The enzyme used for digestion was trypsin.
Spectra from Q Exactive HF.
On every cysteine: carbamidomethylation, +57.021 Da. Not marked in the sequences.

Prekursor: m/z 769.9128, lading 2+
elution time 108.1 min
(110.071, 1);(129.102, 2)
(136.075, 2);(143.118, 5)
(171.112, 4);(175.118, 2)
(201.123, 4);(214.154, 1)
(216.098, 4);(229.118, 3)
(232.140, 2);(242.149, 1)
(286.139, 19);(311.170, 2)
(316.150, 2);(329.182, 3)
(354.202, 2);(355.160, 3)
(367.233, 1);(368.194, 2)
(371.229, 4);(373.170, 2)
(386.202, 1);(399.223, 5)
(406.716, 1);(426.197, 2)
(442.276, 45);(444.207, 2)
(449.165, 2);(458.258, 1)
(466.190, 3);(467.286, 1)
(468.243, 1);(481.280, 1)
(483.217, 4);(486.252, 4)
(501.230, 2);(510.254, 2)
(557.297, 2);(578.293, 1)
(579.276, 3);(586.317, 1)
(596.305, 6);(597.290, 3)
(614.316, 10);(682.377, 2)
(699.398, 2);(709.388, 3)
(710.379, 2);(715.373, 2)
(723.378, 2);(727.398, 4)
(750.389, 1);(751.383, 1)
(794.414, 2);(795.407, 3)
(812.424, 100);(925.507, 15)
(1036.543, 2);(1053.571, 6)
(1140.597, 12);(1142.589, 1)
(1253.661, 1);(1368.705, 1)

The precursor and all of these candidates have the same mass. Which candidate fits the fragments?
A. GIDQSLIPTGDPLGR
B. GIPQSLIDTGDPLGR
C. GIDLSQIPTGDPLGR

C, sequence GIDLSQIPTGDPLGR. b and y ions matched to peaks: 15 for A, 9 for B and 17 for C.

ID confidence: secure, 99%
What each peak is: 143.12: a2 | 171.11: b2 | 175.12: y1 | 201.12: internal LS | 214.15: internal QI-CO | 216.10: internal SQ | 229.12: internal ID | 232.14: y2 | 242.15: internal QI | 286.14: b3 | 311.17: internal LSQ-H2O | 316.15: internal DLS | 329.18: internal LSQ | 371.23: a4 | 399.22: b4 | 406.72: y8 2+ | 442.28: y4 | 444.21: internal DLSQ | 458.26: a5 | 468.24: b5-H2O | 486.25: b5 | 557.30: y5 | 586.32: a6 | 596.31: b6-H2O | 597.29: b6-NH3 | 614.32: b6 | 699.40: a7 | 709.39: b7-H2O | 710.38: b7-NH3 | 715.37: y7 | 727.40: b7 | 794.41: y8-H2O | 795.41: y8-NH3 | 812.42: y8 | 925.51: b9 | 1036.54: y10-NH3 | 1053.57: y10 | 1140.60: y11 | 1368.71: y13